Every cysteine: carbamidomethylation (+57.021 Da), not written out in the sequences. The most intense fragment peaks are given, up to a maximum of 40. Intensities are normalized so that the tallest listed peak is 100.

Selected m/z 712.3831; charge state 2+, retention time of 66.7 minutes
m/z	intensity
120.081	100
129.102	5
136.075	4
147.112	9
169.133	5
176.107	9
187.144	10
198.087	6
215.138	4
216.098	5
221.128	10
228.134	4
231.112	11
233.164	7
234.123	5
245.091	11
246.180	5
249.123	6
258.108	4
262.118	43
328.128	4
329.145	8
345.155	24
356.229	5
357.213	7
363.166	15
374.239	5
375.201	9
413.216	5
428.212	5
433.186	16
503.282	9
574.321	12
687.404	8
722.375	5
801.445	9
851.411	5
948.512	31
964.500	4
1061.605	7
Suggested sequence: FNTIFNLAEQVK
Confidence: confident, 99%
Competing matches: -
Mods: none; Elemental formula: C66H102N16O19; Mass error: +0.7 ppm; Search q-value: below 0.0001
Fragment assignments:
- y1, 147.11
- y2, 246.18
- y3, 374.24
- y4, 503.28
- y5, 574.32
- y6, 687.40
- y7, 801.45
- y8, 948.51
- y9, 1061.61
- b2, 262.12
- b3, 363.17
- y1-18, 129.10
- y3-18, 356.23
- y3-17, 357.21
- b2-17, 245.09
- b3-18, 345.16
- a2, 234.12
- int(TI-28), 187.14
- int(NT-18), 198.09
- int(TI), 215.14
- int(NT), 216.10
- int(NL), 228.13
- int(EQ), 258.11
- int(AEQ), 329.15
- int(IFN), 375.20
- int(NLAE), 428.21
- imm. F, 120.08

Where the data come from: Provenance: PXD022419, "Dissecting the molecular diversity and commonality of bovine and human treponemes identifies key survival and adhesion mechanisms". The sample: material: cell pellet. Proteins were proteolysed with trypsin. What were the spectra measured on? Q Exactive.